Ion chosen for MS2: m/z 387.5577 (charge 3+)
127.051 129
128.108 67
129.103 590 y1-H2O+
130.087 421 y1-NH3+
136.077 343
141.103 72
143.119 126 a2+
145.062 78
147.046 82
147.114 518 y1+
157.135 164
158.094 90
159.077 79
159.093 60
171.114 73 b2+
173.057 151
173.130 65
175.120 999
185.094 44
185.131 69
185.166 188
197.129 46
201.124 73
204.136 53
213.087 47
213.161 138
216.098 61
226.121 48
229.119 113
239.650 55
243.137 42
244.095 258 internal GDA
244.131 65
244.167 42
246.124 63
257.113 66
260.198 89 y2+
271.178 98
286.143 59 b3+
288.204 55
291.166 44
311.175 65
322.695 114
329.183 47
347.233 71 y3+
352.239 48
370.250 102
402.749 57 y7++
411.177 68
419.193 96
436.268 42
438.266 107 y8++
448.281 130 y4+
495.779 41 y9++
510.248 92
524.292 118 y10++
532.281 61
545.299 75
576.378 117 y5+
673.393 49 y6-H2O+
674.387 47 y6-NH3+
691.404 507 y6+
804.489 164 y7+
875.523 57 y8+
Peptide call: LGDAIDKTSLK [0.99]
PTMs: none | Mass error: +5.5 ppm | Matched intensity: 44% | Bonds covered: 10 of 10 | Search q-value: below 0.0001 | From protein: Chymotrypsin inhibitor CI-8A (Q967V9) | Taxon: Bombyx mori

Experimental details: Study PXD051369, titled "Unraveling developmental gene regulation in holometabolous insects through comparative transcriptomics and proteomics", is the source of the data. This one is from Bombyx mori. Conditions of this sample: material: whole animal; time: egg, freshly laid (white); stage: egg. enzyme=trypsin. The peptide ions were fragmented by HCD; the mass spectrometer was Orbitrap Exploris 480.